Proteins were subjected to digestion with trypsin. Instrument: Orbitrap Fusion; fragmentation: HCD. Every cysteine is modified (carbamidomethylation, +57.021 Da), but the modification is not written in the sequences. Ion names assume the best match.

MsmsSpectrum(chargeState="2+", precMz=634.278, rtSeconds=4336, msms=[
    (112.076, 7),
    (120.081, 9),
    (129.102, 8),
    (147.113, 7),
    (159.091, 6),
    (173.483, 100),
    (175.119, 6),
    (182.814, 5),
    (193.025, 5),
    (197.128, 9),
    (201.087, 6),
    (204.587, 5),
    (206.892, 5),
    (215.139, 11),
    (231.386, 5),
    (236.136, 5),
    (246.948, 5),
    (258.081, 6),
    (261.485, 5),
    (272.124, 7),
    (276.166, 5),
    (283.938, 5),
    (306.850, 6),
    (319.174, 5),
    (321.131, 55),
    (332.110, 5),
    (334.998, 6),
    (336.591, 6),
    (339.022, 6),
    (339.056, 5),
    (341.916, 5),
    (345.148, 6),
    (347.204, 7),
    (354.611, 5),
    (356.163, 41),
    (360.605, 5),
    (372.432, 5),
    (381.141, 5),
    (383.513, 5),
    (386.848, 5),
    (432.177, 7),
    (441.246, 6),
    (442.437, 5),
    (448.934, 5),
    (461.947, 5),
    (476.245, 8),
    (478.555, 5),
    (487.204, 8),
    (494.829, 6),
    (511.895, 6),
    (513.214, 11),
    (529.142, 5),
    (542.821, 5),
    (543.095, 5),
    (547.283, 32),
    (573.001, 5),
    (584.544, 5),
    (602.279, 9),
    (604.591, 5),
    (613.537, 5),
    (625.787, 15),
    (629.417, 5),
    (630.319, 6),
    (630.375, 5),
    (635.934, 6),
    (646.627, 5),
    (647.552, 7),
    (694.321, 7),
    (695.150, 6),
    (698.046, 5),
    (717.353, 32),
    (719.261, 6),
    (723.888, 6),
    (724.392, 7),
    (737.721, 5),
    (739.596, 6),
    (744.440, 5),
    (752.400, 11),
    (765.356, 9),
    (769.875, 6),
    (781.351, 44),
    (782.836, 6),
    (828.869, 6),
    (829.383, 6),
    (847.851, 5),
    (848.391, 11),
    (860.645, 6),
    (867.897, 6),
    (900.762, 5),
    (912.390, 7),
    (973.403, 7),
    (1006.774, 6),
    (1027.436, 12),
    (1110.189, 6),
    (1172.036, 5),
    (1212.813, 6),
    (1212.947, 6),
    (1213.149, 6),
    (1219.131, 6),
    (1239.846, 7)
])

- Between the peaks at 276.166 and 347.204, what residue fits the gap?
  The spacing comes out at 71.038. That corresponds to alanine (A), residue mass 71.037.

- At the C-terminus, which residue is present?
  Arginine, symbol R.

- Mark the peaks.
  - 175.119: y1
- 276.166: y2
- 347.204: y3
- 476.245: y4
- 547.283: y5
- 694.321: y6
- 781.351: y7
- 912.390: y8
- 356.163: b3
- 487.204: b4
- 630.319: y6-CH4SO
- 717.353: y7-CH4SO
- 848.391: y8-CH4SO
- 513.214: y9-H2O++
- 197.128: a2
- 602.279: parent-CH4SO++
- 272.124: internal-AEA

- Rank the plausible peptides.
  [Gln->pyro-Glu]-QLMMSM[Oxidation]AEATR (99%)

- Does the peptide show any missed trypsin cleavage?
  None.

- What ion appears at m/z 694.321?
  At m/z 694.321: y6, corresponding to the last 6 residues (MAEATR), charge 1+.

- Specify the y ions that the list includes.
  y1, y2, y3, y4, y5, y6, y7 and y8.